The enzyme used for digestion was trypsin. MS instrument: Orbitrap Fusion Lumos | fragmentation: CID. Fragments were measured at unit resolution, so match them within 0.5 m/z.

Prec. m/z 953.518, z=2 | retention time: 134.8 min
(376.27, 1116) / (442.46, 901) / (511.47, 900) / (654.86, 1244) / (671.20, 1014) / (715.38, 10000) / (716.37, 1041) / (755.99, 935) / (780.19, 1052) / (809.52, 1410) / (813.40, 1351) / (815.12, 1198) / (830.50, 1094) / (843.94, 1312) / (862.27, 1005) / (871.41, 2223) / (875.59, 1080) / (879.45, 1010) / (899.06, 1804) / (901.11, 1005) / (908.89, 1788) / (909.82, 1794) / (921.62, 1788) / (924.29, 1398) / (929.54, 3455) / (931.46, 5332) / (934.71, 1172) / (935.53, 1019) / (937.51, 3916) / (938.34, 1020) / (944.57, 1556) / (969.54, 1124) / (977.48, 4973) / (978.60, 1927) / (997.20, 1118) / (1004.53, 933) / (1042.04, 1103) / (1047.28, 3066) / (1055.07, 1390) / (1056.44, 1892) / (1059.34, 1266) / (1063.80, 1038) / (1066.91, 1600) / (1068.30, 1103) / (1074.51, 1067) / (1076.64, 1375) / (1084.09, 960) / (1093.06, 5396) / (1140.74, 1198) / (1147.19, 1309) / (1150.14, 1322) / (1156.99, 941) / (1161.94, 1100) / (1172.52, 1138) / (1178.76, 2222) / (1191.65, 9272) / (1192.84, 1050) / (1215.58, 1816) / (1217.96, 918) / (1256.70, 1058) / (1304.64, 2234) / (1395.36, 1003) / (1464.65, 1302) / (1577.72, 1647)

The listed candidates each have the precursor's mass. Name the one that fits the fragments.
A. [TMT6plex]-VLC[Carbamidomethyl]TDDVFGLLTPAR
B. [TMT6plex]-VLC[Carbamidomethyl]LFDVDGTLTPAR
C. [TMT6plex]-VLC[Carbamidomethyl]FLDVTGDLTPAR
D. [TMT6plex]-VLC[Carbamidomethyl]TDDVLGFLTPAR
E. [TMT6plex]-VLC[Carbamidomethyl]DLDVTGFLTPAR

Chosen: B ([TMT6plex]-VLC[Carbamidomethyl]LFDVDGTLTPAR).

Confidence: very high, 99%
Annotated peaks: 830.50 -> y8; 929.54 -> y9; 1191.65 -> y11; 1304.64 -> y12; 1464.65 -> y13; 1577.72 -> y14; 442.46 -> b2; 862.27 -> b5; 977.48 -> b6; 1076.64 -> b7; 813.40 -> y8-NH3; 715.38 -> y7 or b4; 944.57 -> precursor-H2O++; 978.60 -> b6 13C; 1192.84 -> y11 13C